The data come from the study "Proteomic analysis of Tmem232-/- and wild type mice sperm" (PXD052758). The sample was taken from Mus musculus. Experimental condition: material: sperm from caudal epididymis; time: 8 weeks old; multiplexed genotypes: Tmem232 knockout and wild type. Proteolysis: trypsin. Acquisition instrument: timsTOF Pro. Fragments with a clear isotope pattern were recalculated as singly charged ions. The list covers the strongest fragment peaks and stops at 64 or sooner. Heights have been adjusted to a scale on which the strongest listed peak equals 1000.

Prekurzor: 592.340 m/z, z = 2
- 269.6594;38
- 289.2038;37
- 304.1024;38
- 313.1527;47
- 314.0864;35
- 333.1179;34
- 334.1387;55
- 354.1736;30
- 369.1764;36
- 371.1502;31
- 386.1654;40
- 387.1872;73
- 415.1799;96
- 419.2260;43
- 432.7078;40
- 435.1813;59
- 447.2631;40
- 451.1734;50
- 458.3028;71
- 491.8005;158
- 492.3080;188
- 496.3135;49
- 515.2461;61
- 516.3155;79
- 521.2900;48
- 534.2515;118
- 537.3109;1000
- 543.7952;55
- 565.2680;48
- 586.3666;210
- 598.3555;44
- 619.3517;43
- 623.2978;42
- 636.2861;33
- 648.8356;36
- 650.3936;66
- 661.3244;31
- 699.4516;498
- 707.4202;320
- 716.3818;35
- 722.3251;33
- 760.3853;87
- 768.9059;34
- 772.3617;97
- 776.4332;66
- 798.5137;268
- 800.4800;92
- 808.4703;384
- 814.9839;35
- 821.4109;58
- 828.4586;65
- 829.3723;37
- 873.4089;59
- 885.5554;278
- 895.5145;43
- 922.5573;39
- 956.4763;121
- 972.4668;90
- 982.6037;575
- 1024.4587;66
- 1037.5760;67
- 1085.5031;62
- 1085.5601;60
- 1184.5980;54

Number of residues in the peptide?
Residues: 11.

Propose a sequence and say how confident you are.
SNPSVLQGLLR
Confidence: 0.99

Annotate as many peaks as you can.
386.1654 b4
458.3028 y4
491.8005 y9 2+
586.3666 y5
699.4516 y6
798.5137 y7
885.5554 y8
982.6037 y9

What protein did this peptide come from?
E3 ubiquitin-protein ligase UBR4 (Ubr4, A2AN08), residues 4605 to 4615.